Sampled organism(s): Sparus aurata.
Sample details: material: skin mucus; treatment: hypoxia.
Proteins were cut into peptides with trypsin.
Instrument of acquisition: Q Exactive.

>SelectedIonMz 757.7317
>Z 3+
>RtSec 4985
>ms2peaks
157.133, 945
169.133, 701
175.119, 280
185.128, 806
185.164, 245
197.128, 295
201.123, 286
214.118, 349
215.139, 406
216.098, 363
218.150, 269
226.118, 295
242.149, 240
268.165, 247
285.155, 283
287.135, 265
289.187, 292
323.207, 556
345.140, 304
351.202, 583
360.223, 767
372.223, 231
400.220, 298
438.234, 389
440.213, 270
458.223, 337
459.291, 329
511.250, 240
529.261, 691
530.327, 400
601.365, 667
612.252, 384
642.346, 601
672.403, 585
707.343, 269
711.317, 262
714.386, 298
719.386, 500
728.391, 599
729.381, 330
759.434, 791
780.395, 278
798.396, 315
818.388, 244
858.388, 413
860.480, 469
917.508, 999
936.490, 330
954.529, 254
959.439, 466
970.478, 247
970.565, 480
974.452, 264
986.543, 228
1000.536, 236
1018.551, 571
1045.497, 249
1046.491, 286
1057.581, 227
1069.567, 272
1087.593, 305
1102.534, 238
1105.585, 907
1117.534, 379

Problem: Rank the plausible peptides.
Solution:
1) ALSGAELSSPGPVSTGTSAAAVAAAK (99%)

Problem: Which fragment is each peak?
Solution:
a2 157.133
int PV-CO 169.133
b2 185.128
int PV 197.128
y2-NH3 201.123
int AAA 214.118
int SGA 216.098
y2 218.150
int AAV 242.149
y3 289.187
int SGAE 345.140
int PGPV 351.202
y4 360.223
a5 372.223
b5 400.220
int PGPVS 438.234
y5 459.291
b6-H2O 511.250
b6 529.261
y6 530.327
y7 601.365
b7 642.346
y8 672.403
y17-H2O²⁺ 719.386
y17²⁺ 728.391
b8 729.381
y9 759.434
b9-H2O 798.396
y10 860.480
y11 917.508
y21²⁺ 936.490
b11 970.478
y12 1018.551
y13 1105.585

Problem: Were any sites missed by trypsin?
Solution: None.